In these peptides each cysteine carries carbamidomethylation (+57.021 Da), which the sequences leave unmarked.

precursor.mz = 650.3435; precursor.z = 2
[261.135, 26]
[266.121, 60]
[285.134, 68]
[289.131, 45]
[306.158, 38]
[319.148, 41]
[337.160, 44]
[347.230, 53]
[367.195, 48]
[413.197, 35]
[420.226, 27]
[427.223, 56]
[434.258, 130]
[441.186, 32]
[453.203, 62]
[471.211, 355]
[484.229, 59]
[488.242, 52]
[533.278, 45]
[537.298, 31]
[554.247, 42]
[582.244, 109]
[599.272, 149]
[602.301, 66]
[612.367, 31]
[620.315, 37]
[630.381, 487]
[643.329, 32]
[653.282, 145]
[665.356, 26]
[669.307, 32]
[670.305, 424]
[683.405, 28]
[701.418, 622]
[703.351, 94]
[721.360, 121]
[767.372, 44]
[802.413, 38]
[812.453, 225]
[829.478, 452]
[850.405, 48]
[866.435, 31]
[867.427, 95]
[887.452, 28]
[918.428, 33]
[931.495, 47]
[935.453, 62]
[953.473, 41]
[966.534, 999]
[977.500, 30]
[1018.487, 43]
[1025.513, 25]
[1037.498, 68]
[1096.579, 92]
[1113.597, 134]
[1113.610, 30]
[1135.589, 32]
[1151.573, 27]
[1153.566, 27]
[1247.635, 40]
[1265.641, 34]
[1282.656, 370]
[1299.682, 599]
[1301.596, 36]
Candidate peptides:
* WFHQAPVSTVK: 99%
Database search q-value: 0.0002; Protein: Epididymal secretory glutathione peroxidase (Gpx5, P21765); Location: 198-208; Organism: Mus musculus; Observed mass: 1298.672 Da
Annotation: internal FH 285.134 | a2 306.158 | internal HQA 337.160 | y3 347.230 | y4 434.258 | b3-18 453.203 | b3 471.211 | internal FHQA 484.229 | b4-17 582.244 | b4 599.272 | y6-18 612.367 | y6 630.381 | b5-17 653.282 | b5 670.305 | y7-18 683.405 | y7 701.418 | b6 767.372 | y8-17 812.453 | y8 829.478 | b7 866.435 | b8-18 935.453 | b8 953.473 | y9 966.534 | b9-17 1037.498 | y10-17 1096.579 | y10 1113.610 | b10-18 1135.589 | b10 1153.566 | p 1299.682

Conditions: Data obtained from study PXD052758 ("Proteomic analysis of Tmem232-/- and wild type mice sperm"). The biological source of the sample is Mus musculus. Experimental condition: material: sperm from caudal epididymis; time: 8 weeks old; multiplexed genotypes: Tmem232 knockout and wild type. The digesting enzyme was trypsin. Recorded on timsTOF Pro. Peaks come from MaxQuant's processed lists, in which most multiply charged fragments are given as 1+.